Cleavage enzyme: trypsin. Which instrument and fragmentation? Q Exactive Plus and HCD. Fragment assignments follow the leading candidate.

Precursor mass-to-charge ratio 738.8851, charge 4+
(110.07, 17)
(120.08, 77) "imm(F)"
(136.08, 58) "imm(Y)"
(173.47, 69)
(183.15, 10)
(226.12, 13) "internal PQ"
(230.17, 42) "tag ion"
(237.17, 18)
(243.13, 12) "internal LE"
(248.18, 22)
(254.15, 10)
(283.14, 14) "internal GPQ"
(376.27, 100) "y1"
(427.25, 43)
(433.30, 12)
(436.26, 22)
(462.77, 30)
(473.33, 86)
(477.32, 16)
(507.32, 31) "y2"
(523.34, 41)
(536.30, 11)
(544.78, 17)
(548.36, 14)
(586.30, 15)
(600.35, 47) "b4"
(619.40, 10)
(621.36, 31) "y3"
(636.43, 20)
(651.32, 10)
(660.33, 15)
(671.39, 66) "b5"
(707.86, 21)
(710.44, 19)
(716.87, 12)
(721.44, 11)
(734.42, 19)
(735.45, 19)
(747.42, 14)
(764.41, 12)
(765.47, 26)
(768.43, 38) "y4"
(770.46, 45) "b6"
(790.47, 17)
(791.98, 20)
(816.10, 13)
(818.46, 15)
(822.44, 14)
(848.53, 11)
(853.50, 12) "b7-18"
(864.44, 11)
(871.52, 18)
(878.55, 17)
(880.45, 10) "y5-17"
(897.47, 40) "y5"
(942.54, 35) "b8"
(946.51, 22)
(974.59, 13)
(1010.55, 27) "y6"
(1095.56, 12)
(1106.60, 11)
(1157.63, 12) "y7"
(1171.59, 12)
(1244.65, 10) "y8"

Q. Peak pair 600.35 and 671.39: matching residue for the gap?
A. The two peaks differ by 71.04; this matches alanine (A), residue mass 71.04.

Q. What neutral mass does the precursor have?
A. By the relation M = (m/z − 1.00728) × 4, M is 2951.511 Da.

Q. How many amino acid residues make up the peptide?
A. 23 residues long.

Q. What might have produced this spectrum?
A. (+229.16)-AEGIAVTAYSSFGPQSFLEFNMK(+229.16)
Probability: 99%

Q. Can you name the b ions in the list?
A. b4, b5, b6 and b8.

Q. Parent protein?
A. NAD(P)H-dependent D-xylose reductase-like protein (CTHT_0056950, G0SCE7, Chaetomium thermophilum), residues 209 to 231.

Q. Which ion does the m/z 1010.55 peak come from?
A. The signal at m/z 1010.55 corresponds to y6, namely the last 6 residues (LEFNMK), charge 1+.